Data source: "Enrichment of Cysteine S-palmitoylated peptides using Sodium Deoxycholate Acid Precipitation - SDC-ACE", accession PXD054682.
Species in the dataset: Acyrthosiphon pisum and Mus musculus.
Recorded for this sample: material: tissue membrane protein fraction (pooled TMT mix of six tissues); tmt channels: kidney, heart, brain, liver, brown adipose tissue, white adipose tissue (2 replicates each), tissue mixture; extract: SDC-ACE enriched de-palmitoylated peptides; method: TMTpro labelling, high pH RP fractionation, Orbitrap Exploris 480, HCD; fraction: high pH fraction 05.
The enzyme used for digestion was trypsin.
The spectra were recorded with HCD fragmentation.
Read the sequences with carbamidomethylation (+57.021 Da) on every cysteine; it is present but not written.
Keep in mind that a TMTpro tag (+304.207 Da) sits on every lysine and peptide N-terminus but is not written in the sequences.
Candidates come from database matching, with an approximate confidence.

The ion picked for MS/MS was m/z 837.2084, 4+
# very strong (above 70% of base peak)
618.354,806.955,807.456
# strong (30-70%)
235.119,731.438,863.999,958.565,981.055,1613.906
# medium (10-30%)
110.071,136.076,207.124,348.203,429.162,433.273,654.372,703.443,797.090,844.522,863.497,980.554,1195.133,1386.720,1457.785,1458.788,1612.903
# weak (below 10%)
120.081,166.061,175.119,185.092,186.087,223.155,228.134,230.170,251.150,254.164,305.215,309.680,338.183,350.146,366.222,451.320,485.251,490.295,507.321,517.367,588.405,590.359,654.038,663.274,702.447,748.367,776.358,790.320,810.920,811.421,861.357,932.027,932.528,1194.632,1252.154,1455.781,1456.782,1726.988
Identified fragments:
  175.119 y1 +R
  338.183 y2 +Y
  485.251 y3 +F
  1612.903 y10
  806.955 y10++
  863.497 y11++ +L
  932.027 y12++ +H
  980.554 y13++ +P
  654.038 y13+++
  1194.632 y17++
  433.273 b1 +Q
  490.295 b2 +G
  618.354 b3 +Q
  731.438 b4 +I
  844.522 b5 +I
  958.565 b6 +N
  1386.720 b10
  810.920 b12++ +PH
  590.359 a3
  703.443 a4
  185.092 internal PS
  186.087 internal GQ
  207.124 internal PH-CO
  223.155 internal HL-CO
  228.134 internal IN
  235.119 internal PH
  251.150 internal HL
  348.203 internal PHL
  350.146 internal DPH
  429.162 internal PSED
  663.274 internal PSEDPH
  110.071 H immonium
  120.081 F immonium
  136.076 Y immonium
  305.215 tag ion
  654.372 y13+++ M+1
  807.456 y10++ M+1
  811.421 b12++ M+1
  863.999 y11++ M+1
  932.528 y12++ M+1
  981.055 y13++ M+1
  1613.906 y10 M+1
Sequences that fit:
1. QGQIINPSEDPHLPQEEVLKFYR, probability 99%
PTMs: only the fixed ones | Cleavages seen: 13 of 22 | Taxon: Mus musculus | Observed mass: 3344.804 Da